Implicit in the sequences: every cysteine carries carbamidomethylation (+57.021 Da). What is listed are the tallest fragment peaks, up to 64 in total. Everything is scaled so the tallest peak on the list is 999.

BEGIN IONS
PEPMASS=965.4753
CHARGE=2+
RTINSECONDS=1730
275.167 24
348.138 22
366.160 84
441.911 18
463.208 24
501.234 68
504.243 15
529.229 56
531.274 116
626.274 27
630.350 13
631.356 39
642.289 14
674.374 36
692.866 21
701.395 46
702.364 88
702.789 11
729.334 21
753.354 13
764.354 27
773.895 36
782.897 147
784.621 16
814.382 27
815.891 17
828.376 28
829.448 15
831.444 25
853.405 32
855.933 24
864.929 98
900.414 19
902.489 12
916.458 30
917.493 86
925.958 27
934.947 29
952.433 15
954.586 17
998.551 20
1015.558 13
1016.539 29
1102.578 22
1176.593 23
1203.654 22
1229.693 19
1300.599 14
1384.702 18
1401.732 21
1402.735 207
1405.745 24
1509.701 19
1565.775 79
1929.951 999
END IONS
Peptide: TTYYPTTSVSQAVQEVR 0.99
PTMs: none | Chemical formula: C84H132N22O30 | Intensity explained: 56% | Cleavages seen: 9 of 16 | Source protein: Delta(24)-sterol reductase (PDIGIT_LOCUS5467, A0A9W4UCG4) | Species: Periconia digitata | Order not fixed by the main ion series: T1-Y3, V9-S10, V13-R17
Interpreted peaks: b3 366.160 | a4 501.234 | b4 529.229 | b5 626.274 | y5 630.350 | y13-NH3++ 692.866 | y6 701.395 | y14-H2O++ 773.895 | y14++ 782.897 | b7 828.376 | y7 829.448 | y15-NH3++ 855.933 | y9 1015.558 | y10 1102.578 | y11 1203.654 | b12 1300.599 | y13-NH3 1384.702 | y13 1401.732 | b14-H2O 1509.701 | precursor 1929.951

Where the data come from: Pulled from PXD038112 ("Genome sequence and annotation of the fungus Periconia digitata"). Taxon: Periconia digitata. Experimental condition: strain: Y3 (CNCM I-4278); material: mycelium. Proteolysis was carried out with trypsin. Run on timsTOF Pro.